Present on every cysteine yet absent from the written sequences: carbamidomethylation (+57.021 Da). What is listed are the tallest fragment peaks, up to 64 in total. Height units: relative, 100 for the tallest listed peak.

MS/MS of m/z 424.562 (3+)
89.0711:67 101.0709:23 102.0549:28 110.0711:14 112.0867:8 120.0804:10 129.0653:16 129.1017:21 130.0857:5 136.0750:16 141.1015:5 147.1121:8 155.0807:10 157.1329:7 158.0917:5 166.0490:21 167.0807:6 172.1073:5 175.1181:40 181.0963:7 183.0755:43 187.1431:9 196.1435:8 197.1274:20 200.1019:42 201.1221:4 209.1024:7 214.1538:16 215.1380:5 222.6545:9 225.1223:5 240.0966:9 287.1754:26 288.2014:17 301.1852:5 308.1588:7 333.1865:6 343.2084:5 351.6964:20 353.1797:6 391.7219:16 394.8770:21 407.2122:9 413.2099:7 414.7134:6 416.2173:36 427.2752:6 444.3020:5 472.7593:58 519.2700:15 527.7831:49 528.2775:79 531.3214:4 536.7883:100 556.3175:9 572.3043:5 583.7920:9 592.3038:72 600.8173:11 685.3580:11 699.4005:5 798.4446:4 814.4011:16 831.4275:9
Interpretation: AQQINRADDLK
Match confidence: very high
Monoisotopic mass: 1270.6630 Da
Intensity explained: 52%
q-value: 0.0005
Source protein: Tripartite motif-containing protein 16-like (A0A671TRM7)
Precursor neutral mass: 1270.664 Da
Order not fixed by the main ion series: N5-L10
Explained peaks:
- 101.0709: immonium Q
- 112.0867: immonium R-NH3
- 129.1017: y1-H2O
- 130.0857: y1-NH3
- 147.1121: y1
- 172.1073: a2
- 183.0755: b2-NH3
- 200.1019: b2
- 407.2122: y7-H2O^2
- 416.2173: y7^2
- 472.7593: y8^2
- 527.7831: y9-H2O^2
- 528.2775: y9-NH3^2
- 536.7883: y9^2
- 592.3038: y10-NH3^2
- 600.8173: y10^2
- 814.4011: y7-NH3
- 831.4275: y7

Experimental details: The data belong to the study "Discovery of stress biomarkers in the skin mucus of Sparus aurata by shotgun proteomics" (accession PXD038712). The sample material stems from Sparus aurata. Recorded for this sample: material: skin mucus; treatment: hypoxia. Protease used: trypsin. MS instrument: Q Exactive.